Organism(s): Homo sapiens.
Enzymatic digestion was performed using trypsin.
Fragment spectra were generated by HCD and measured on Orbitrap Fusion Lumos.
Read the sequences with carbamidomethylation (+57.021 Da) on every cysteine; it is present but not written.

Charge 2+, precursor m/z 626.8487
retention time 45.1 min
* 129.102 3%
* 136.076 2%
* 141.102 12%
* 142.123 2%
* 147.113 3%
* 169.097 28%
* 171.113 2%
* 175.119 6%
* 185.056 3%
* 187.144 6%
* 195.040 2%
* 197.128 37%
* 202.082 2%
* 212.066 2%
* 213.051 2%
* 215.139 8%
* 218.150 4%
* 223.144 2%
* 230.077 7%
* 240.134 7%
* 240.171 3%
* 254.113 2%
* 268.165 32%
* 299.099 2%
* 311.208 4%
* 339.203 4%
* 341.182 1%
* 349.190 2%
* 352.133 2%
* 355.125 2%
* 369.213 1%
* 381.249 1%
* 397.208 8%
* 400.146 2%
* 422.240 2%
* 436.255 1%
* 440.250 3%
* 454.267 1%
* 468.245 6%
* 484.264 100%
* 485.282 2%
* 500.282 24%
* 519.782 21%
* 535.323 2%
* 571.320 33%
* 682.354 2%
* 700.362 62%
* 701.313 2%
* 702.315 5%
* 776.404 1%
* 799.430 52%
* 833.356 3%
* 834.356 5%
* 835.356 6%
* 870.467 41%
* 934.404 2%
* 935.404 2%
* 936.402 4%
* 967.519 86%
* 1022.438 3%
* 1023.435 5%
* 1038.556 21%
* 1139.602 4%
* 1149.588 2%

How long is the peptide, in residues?
12 residues long.

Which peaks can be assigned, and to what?
* 141.102 = int(AP-CO)
* 169.097 = int(AP)
* 171.113 = int(AV)
* 175.119 = y1
* 187.144 = a2
* 197.128 = b2-H2O
* 215.139 = b2
* 240.134 = int(APA)
* 268.165 = b3-H2O
* 339.203 = int(APAV)
* 341.182 = int(TAPA)
* 397.208 = int(PAVE)
* 436.255 = b5-H2O
* 454.267 = b5
* 468.245 = int(PAVEA)
* 484.264 = y9^2+
* 500.282 = y4
* 519.782 = y10^2+
* 535.323 = b6-H2O
* 571.320 = y5
* 682.354 = y6-H2O
* 700.362 = y6
* 799.430 = y7
* 870.467 = y8
* 967.519 = y9
* 1038.556 = y10
* 1139.602 = y11

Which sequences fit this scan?
LTAPAVEAPVER, very high, 99%

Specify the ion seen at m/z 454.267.
Assignment for m/z 454.267: b5, i.e. the first 5 residues (LTAPA), charge 1+.

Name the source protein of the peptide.
Protein phosphatase 1 regulatory subunit 16A (PPP1R16A, Q96I34), residues 510 to 521.

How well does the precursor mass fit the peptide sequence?
Calculated m/z 626.8484 implies an error of +0.4 ppm.